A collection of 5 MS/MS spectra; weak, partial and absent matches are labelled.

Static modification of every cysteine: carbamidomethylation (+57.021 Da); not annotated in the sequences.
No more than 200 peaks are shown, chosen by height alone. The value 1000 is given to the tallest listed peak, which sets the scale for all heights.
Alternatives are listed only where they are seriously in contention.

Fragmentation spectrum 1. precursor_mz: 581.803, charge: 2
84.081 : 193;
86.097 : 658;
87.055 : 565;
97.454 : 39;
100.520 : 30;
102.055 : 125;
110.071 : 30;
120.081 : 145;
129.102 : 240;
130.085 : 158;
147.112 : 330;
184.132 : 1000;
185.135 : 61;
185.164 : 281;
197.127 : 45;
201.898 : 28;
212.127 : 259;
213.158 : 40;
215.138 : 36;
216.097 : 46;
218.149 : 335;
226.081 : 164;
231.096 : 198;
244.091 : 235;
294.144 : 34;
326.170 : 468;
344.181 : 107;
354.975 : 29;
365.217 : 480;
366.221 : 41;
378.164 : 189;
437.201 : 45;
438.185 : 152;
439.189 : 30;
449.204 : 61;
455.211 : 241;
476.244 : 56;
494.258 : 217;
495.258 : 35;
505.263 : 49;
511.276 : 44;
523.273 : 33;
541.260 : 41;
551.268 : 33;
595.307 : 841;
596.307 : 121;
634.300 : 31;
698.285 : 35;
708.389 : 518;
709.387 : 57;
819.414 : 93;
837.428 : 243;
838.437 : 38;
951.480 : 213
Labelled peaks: no ion series assigned
Proposed sequence: no peptide assigned

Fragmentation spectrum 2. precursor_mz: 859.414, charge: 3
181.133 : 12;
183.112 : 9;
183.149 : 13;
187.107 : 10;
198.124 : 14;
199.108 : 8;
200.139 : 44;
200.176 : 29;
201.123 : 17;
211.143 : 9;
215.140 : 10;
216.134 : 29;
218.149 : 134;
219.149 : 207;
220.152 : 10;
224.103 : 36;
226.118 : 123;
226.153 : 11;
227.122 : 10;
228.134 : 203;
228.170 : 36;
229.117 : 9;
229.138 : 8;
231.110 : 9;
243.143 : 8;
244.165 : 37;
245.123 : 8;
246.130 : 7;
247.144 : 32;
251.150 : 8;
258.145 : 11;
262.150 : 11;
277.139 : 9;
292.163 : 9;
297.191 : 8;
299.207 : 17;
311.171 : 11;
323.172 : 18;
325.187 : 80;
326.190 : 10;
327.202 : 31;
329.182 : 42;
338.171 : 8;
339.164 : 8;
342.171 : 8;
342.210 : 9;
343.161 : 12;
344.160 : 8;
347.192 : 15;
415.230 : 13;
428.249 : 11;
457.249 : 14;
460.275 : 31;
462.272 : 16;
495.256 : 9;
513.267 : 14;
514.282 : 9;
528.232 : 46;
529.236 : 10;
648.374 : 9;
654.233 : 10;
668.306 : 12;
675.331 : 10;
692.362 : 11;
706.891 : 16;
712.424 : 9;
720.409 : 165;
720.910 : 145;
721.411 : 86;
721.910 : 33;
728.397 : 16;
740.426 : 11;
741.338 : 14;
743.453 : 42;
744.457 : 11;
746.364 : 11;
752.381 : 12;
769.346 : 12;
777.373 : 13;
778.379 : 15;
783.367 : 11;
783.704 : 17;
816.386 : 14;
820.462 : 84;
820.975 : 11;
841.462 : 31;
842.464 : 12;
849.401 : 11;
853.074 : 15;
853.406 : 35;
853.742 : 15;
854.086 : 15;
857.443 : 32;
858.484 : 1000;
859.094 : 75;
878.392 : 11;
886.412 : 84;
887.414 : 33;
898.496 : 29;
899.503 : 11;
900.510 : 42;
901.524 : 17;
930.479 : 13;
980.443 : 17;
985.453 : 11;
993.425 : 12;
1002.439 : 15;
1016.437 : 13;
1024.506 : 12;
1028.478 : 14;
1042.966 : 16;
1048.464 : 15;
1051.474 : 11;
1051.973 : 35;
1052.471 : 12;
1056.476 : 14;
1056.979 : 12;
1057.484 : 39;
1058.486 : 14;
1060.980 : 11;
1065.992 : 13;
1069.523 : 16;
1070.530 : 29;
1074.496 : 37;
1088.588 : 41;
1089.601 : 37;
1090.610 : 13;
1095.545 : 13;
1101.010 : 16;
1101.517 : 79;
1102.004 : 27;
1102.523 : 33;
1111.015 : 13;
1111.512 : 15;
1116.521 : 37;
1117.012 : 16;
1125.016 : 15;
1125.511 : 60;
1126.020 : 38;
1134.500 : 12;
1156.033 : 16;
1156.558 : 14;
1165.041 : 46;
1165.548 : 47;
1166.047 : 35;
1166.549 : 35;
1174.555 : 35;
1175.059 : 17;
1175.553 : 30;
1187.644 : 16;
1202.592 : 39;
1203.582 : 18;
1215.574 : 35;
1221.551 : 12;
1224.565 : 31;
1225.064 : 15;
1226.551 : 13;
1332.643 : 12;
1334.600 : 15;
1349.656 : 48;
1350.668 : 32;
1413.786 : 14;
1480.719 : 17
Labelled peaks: no ion series assigned
Proposed sequence: none found

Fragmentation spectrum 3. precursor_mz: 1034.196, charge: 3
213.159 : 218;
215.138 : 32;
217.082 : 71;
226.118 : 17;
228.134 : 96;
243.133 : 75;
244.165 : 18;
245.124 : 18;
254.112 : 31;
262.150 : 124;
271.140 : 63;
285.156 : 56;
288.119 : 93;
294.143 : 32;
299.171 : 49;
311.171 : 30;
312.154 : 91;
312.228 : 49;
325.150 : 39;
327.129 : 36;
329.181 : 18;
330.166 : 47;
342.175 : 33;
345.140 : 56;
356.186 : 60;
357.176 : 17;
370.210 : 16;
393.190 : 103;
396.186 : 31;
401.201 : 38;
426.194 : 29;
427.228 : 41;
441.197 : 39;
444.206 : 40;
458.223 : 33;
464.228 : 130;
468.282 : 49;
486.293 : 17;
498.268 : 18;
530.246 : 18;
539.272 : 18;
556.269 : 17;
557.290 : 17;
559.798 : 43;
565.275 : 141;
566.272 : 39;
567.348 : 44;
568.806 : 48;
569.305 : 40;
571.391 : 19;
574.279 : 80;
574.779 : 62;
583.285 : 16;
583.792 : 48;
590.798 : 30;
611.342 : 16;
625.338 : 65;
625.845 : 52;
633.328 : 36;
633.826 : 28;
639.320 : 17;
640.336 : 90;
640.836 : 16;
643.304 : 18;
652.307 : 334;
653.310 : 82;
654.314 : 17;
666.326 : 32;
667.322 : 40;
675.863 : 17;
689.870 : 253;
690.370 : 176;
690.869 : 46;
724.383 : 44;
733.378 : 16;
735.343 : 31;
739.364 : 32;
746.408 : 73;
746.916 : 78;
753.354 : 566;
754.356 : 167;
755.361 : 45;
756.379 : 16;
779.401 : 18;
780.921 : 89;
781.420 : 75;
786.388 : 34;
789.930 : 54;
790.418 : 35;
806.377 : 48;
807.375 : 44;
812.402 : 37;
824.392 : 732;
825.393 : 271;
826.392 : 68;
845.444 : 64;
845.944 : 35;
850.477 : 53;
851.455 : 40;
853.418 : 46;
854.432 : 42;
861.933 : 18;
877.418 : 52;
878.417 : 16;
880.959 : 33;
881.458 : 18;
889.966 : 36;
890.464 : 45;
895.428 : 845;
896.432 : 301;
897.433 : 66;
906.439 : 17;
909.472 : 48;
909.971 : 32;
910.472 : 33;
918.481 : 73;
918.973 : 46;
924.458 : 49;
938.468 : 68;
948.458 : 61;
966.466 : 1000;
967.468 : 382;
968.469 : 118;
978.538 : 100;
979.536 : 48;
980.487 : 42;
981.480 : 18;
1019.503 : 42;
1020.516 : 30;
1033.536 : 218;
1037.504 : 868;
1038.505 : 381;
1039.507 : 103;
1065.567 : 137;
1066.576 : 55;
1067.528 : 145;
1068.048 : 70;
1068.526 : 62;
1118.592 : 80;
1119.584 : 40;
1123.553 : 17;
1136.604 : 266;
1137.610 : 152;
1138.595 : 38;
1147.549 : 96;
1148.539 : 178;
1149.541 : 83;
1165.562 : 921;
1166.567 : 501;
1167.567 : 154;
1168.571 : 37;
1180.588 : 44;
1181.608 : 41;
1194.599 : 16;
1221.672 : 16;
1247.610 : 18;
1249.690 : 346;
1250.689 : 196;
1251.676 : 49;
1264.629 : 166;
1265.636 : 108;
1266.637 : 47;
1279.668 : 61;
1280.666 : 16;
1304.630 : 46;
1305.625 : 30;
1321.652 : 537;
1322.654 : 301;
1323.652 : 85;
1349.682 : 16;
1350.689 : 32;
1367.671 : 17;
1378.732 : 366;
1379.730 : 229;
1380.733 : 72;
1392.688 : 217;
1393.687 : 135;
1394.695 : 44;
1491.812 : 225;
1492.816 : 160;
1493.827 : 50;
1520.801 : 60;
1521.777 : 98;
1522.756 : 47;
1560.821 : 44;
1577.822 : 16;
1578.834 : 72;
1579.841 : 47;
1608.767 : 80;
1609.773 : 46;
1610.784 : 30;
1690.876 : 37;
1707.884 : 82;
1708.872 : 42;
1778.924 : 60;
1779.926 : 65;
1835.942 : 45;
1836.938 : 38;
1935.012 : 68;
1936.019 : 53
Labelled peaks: no ion series assigned
Proposed sequence: unidentified

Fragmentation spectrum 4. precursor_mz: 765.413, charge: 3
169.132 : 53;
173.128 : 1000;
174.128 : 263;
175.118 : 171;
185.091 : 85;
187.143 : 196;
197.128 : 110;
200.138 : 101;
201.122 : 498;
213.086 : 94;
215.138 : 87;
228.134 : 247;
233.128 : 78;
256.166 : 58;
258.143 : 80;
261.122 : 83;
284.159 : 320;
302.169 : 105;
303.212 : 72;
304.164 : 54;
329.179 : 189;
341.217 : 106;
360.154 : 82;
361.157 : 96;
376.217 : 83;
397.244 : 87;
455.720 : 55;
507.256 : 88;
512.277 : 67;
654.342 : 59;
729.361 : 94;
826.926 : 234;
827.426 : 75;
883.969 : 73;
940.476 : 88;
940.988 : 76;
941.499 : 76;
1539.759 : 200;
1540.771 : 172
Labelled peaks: 376.22 (y3 +TQK), 507.26 (y4 +M), 1539.76 (y13), 826.93 (y14^2+ +I), 201.12 (b2 +SL), 302.17 (b3 +T), 258.14 (y2-NH3), 284.16 (b3-H2O), 397.24 (b4-H2O), 173.13 (a2), 187.14 (internal LT-CO), 197.13 (internal LT-H2O), 200.14 (internal LN-CO), 215.14 (internal LT), 228.13 (internal LN), 329.18 (internal TLN), 341.22 (internal LNL), 827.43 (y14^2+ 13C), 1540.77 (y13 13C)
Proposed sequence: SLTLNLITEMGRLPTFMTQK, 0.90

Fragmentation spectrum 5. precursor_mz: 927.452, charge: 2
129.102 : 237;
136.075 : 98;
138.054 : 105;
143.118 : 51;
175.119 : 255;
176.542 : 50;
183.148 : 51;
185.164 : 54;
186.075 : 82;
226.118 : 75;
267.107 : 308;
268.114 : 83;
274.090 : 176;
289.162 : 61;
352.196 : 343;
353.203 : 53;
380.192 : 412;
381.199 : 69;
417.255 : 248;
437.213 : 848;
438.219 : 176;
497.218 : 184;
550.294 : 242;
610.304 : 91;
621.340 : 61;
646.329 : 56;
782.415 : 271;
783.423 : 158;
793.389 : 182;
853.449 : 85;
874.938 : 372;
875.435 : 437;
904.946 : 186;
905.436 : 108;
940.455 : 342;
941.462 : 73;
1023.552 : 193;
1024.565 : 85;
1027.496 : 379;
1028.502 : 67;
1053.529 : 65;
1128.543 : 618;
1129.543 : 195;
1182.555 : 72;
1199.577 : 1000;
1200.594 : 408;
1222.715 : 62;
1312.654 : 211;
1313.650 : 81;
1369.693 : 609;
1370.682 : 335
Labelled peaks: no ion series assigned
Proposed sequence: no confident match

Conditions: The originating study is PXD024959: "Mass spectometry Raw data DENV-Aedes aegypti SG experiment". Organisms in this study: Aedes aegypti and Dengue virus. The proteins underwent trypsin digestion.